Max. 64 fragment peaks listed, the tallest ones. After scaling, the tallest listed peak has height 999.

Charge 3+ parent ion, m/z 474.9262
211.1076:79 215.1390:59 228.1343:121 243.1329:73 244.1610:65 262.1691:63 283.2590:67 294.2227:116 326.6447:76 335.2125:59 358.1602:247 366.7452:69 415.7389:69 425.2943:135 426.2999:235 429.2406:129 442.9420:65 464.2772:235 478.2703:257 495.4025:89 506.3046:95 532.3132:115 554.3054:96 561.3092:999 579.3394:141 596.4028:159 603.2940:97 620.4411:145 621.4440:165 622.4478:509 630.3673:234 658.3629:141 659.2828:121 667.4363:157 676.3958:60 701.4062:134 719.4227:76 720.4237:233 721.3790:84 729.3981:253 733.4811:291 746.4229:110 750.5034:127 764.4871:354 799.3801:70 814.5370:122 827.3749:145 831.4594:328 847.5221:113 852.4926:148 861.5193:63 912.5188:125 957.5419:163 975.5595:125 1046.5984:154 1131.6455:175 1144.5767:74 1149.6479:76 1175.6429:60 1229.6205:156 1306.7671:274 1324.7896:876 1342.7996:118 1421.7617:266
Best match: SIR[Label:13C(6)]DT[Phospho]PAK[Label:2H(4)]NAQK[Label:2H(4)]
ID confidence: fairly high, 95%
Formula: C49[13C]6H90[2H]8N19O22P | Cleavages seen: 6 of 11 | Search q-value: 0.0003 | Protein: Nucleophosmin (NPM1, P06748) | Protein's organism: Homo sapiens | Measured neutral mass: 1421.757 Da | Order not fixed by the main ion series: S1-D4, N9-A10, Q11-K12
Matched peaks: y2-NH3+ = 262.1691; y4+ = 464.2772; b4+ = 478.2703; b5-H3PO4+ = 561.3092; y5+ = 596.4028; b6-H3PO4+ = 658.3629; b5+ = 659.2828; y6+ = 667.4363; b7-H3PO4+ = 729.3981; y7+ = 764.4871; a7+ = 799.3801; b7+ = 827.3749; y8-H3PO4+ = 847.5221; b8-H3PO4+ = 861.5193; b9-H3PO4+ = 975.5595; b10-H3PO4+ = 1046.5984; b10+ = 1144.5767

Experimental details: Taxonomy: Homo sapiens. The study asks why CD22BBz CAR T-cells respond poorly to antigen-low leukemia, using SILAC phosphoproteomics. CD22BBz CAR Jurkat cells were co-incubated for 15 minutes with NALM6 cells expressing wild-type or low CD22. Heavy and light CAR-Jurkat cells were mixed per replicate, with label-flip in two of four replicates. The digesting enzyme was trypsin. What were the spectra measured on? Q Exactive HF-X. Note that fragments of known charge are reported as if singly charged.